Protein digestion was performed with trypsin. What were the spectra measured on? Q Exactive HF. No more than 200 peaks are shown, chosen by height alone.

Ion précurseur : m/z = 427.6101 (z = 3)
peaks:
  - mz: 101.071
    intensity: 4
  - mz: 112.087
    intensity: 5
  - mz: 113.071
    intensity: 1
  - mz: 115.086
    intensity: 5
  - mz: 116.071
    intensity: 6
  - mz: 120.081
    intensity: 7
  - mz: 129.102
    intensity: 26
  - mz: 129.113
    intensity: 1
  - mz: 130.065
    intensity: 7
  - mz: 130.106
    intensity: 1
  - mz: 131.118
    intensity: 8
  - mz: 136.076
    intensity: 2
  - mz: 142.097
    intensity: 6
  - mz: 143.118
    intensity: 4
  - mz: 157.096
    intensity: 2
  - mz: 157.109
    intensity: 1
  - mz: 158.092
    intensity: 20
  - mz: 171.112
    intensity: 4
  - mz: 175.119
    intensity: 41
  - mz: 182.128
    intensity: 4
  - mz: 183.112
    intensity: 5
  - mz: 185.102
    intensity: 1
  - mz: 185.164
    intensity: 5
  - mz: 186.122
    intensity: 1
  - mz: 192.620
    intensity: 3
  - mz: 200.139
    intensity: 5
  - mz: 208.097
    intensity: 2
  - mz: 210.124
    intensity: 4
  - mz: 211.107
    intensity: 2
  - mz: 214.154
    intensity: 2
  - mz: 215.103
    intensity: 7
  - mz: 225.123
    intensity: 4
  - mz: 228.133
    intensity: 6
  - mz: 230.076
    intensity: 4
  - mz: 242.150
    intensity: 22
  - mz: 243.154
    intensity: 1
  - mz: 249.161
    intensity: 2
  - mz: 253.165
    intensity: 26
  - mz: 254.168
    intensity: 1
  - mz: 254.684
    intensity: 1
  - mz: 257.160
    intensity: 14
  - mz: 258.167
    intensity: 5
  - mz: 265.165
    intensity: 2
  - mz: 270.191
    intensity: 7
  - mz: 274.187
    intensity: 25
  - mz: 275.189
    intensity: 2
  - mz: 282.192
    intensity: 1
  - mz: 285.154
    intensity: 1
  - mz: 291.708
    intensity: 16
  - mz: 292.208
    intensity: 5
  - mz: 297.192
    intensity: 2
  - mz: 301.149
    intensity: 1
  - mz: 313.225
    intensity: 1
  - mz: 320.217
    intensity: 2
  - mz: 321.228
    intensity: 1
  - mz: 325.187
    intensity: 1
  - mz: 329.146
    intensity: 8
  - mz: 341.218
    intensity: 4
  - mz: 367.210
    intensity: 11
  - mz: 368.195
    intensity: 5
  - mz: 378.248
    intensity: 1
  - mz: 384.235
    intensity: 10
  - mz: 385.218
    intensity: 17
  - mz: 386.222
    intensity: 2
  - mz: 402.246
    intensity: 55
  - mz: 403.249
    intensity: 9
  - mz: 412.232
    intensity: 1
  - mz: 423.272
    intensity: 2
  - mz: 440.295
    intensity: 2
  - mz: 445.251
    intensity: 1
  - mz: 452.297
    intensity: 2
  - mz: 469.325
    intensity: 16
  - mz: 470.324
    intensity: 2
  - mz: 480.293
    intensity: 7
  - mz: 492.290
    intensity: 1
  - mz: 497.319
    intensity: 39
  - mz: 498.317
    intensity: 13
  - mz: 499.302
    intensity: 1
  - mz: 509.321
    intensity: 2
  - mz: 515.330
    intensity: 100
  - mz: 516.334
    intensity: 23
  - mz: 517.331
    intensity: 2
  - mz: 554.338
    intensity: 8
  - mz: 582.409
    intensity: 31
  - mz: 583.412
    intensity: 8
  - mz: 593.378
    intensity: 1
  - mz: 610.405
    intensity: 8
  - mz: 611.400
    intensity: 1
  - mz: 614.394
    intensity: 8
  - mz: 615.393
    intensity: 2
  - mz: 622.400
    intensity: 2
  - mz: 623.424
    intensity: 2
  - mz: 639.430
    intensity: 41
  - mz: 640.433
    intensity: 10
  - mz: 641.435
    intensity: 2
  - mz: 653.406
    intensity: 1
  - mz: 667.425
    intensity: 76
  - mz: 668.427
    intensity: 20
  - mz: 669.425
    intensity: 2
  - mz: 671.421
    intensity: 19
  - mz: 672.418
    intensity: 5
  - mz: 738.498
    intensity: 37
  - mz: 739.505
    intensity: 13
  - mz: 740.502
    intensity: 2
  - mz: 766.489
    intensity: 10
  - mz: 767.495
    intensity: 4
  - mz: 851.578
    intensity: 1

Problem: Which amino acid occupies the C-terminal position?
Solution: Residue: arginine (R).

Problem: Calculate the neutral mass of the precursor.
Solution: 1279.808 Da = 3 × (m/z − 1.00728).

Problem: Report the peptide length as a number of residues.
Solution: Residue count: 12.

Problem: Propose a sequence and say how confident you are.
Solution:
  IRIGGLGVLQVR (very strong, 99%)

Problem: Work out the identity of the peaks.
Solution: 101.071 is immonium Q; 112.087 is immonium R-NH3; 129.102 is int GV-CO; 129.113 is immonium R; 130.106 is int GV-CO iso1; 143.118 is int IG-CO; 157.096 is int GV; 157.109 is y1-H2O; 158.092 is y1-NH3; 171.112 is int IG; 175.119 is y1; 200.139 is int QV-CO; 214.154 is int LQ-CO; 228.133 is int QV; 242.150 is int LQ; 243.154 is int LQ iso1; 249.161 is b5(2+); 253.165 is b2-NH3; 254.168 is b2-NH3 iso1; 257.160 is y2-NH3; 258.167 is y4(2+); 270.191 is b2; 274.187 is y2; 275.189 is y2 iso1; 285.154 is int GGLG; 297.192 is b6-NH3(2+); 341.218 is int VLQ; 384.235 is y7-NH3(2+); 385.218 is y3-NH3; 386.222 is y3-NH3 iso1; 402.246 is y3; 403.249 is y3 iso1; 423.272 is b4-NH3; 440.295 is b4; 469.325 is a5; 470.324 is a5 iso1; 480.293 is b5-NH3; 497.319 is b5; 515.330 is y4; 516.334 is y4 iso1; 582.409 is a6; 583.412 is a6 iso1; 593.378 is b6-NH3; 610.405 is b6; 614.394 is y5; 615.393 is y5 iso1; 639.430 is a7; 640.433 is a7 iso1; 641.435 is a7 iso2; 667.425 is b7; 668.427 is b7 iso1; 669.425 is b7 iso2; 671.421 is y6; 738.498 is a8; 739.505 is a8 iso1; 740.502 is a8 iso2; 766.489 is b8; 767.495 is b8 iso1

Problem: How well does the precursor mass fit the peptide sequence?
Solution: Against the calculated m/z of 427.6102, the error is -0.3 ppm.

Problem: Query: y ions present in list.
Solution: y1, y2, y3, y4, y5 and y6.

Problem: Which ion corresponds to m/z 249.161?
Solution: Assignment for m/z 249.161: b5(2+), i.e. the first 5 residues (IRIGG), charge 2+.